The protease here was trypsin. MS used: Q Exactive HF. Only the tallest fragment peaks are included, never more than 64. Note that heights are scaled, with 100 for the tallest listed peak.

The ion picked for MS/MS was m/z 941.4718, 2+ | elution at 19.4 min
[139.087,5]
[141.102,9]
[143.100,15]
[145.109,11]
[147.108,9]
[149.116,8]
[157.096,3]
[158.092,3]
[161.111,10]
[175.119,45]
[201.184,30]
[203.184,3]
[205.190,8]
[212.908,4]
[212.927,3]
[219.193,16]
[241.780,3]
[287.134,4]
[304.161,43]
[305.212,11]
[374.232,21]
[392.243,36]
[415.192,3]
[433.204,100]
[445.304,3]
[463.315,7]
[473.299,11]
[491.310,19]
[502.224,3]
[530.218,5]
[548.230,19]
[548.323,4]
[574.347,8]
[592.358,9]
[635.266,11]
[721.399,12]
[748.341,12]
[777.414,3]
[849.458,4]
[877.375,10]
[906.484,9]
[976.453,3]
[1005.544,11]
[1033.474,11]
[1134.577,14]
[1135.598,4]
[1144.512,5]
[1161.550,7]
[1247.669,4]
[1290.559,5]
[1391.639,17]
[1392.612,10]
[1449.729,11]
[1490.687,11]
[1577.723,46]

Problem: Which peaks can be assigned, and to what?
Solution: 175.119 (y(1)), 304.161 (y(2)), 433.204 (y(3)), 548.230 (y(4)), 635.266 (y(5)), 748.341 (y(6)), 877.375 (y(7)), 976.453 (y(8)), 1033.474 (y(9)), 1161.550 (y(10)), 1290.559 (y(11)), 1391.639 (y(12)), 1490.687 (y(13)), 392.243 (b(1)), 491.310 (b(2)), 592.358 (b(3)), 721.399 (b(4)), 849.458 (b(5)), 906.484 (b(6)), 1005.544 (b(7)), 1134.577 (b(8)), 1247.669 (b(9)), 1449.729 (b(11)), 158.092 (y(1)-NH3), 287.134 (y(2)-NH3), 415.192 (y(3)-H2O), 530.218 (y(4)-H2O), 1144.512 (y(10)-NH3), 473.299 (b(2)-H2O), 574.347 (b(3)-H2O), 463.315 (a(2)), 157.096 (int GV), 305.212 (intact tag)

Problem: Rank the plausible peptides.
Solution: [iTRAQ8plex]-SVTEQGVELSN[Deamidated]EER
Match confidence: 0.99

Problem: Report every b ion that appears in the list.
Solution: b1, b2, b3, b4, b5, b6, b7, b8, b9 and b11.